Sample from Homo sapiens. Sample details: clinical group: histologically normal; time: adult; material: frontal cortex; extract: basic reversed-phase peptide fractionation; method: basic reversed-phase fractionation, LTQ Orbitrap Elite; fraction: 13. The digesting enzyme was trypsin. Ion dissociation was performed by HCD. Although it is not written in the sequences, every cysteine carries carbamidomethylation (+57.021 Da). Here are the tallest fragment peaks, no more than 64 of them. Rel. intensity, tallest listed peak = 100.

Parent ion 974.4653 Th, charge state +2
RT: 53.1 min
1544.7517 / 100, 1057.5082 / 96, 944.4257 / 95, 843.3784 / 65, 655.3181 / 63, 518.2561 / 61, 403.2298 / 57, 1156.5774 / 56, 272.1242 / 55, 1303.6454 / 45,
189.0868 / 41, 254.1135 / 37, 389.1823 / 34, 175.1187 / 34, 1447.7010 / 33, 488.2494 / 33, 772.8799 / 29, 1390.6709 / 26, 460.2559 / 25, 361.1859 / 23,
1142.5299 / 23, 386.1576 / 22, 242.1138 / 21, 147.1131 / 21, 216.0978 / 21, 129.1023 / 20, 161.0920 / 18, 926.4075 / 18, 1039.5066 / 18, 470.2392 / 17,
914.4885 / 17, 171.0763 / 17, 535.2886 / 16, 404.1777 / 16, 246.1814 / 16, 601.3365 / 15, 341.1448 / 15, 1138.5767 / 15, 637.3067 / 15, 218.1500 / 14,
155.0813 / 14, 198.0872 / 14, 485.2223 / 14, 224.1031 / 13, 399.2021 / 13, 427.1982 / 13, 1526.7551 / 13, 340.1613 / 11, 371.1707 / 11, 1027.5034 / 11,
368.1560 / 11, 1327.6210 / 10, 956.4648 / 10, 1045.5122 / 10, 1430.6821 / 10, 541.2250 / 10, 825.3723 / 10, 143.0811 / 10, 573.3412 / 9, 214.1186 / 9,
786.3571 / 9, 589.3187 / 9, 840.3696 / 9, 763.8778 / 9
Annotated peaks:
y1	147.1131
y2	218.1500
y4	403.2298
y5	518.2561
y6	655.3181
y7	786.3571
y8	843.3784
y9	944.4257
y10	1057.5082
y11	1156.5774
y12	1303.6454
y13	1390.6709
y14	1447.7010
y15	1544.7517
y15(2+)	772.8799
b2	189.0868
b4	404.1777
b14	1430.6821
y1-H2O	129.1023
y9-H2O	926.4075
y10-H2O	1039.5066
y11-H2O	1138.5767
y15-H2O	1526.7551
y15-H2O(2+)	763.8778
b2-H2O	171.0763
b3-H2O	272.1242
b6-NH3	541.2250
a2	161.0920
internal-PG	155.0813
internal-TN-H2O	198.0872
internal-TN	216.0978
internal-PGS-H2O	224.1031
internal-PGS	242.1138
internal-PGSF	389.1823
internal-PGSFV	488.2494
internal-PGSFVL	601.3365
ID: STTNPGSFVLTGMHN(+0.98)GQAK
P(correct): 0.99
Could also be: none in contention
PTMs: deamidation on N15
Molecular formula: C82H130N24O29S
Bond coverage: 15 of 18
From protein: SHC-transforming protein 3 (SHC3, Q92529)
Organism: Homo sapiens
Stretches of unproven order: S1-T2, T3-N4, G16-Q17